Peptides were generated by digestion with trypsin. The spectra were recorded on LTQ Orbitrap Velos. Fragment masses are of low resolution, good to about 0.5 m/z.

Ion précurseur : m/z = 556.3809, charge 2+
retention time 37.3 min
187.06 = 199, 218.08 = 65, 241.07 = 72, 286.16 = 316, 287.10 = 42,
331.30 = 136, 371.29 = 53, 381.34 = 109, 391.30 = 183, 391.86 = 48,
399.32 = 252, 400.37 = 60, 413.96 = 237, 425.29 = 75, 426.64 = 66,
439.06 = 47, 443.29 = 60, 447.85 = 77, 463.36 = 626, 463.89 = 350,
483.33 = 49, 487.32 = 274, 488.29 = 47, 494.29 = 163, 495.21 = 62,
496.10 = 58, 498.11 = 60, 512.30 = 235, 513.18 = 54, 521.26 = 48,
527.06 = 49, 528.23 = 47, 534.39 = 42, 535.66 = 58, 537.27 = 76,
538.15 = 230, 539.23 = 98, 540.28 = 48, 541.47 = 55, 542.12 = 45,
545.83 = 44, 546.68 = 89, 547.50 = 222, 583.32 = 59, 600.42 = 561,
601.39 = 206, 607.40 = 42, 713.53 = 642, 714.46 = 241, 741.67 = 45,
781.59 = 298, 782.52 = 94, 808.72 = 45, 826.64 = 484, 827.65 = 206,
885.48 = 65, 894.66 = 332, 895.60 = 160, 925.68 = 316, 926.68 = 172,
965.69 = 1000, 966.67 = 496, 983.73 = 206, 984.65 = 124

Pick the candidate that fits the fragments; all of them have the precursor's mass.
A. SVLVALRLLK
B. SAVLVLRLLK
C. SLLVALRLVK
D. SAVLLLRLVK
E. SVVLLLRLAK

Best fit: E
Count of matched b and y ions: 10 for A, 7 for B, 4 for C, 5 for D and 19 for E.

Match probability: 0.99
Matched peaks: 187.06 [b2+] | 218.08 [y2+] | 286.16 [b3+] | 331.30 [y3+] | 371.29 [a4+] | 381.34 [b4-H2O+] | 391.30 [b7++] | 399.32 [b4+] | 400.37 [b4+ 13C] | 413.96 [y7++] | 463.36 [y8++] | 487.32 [y4+] | 488.29 [y4+ 13C] | 494.29 [b5-H2O+] | 495.21 [b5-H2O+ 13C] | 512.30 [b5+] | 513.18 [b5+ 13C] | 547.50 [precursor-H2O++] | 583.32 [y5-NH3+] | 600.42 [y5+] | 601.39 [y5+ 13C] | 607.40 [b6-H2O+] | 713.53 [y6+] | 714.46 [y6+ 13C] | 781.59 [b7+] | 782.52 [b7+ 13C] | 826.64 [y7+] | 827.65 [y7+ 13C] | 894.66 [b8+] | 895.60 [b8+ 13C] | 925.68 [y8+] | 926.68 [y8+ 13C] | 965.69 [b9+] | 966.67 [b9+ 13C]